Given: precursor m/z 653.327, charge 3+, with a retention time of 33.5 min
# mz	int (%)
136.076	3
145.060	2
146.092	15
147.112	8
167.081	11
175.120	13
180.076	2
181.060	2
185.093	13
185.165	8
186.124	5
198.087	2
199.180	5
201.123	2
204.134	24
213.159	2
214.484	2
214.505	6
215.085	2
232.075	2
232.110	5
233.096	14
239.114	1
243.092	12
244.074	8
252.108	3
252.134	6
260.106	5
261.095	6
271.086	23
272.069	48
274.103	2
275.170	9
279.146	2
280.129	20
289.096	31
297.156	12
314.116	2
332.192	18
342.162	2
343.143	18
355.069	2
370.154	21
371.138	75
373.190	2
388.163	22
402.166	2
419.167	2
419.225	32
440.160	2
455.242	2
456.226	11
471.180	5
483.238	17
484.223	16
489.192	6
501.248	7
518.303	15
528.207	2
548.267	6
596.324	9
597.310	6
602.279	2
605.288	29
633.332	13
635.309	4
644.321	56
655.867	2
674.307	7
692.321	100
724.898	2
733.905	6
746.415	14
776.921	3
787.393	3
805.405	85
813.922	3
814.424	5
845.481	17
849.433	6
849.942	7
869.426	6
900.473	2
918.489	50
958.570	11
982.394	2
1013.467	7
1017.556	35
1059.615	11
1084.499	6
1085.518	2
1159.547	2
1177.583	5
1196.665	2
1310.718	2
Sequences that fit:
1. EMAC[Carbamidomethyl]GVNHTIVIDSQKR, probability 99%
PTMs: carbamidomethylation on C4
Chemical formula: C80H136N26O27S2
Share of listed intensity explained: 21%
Bonds covered: 12 of 16
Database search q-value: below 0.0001
Taxon: Dreissena polymorpha
Order taken from the database: E1-M2, G5-V6, S14-K16
Labelled peaks:
175.120 y1
233.096 a2
261.095 b2
314.116 b3-H2O
518.303 y4
633.332 y5
655.867 y11++
724.898 y13-H2O++
733.905 y13++
746.415 y6
805.405 y14-NH3++
813.922 y14++
814.424 y14++ isotope
845.481 y7
849.433 y15++
849.942 y15++ isotope
958.570 y8
982.394 b9-H2O
1059.615 y9
1196.665 y10
1310.718 y11

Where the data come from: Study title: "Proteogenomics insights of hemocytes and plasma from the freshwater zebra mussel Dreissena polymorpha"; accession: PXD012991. The sample material stems from Dreissena polymorpha. The sample was digested using trypsin. What were the spectra measured on? Q Exactive.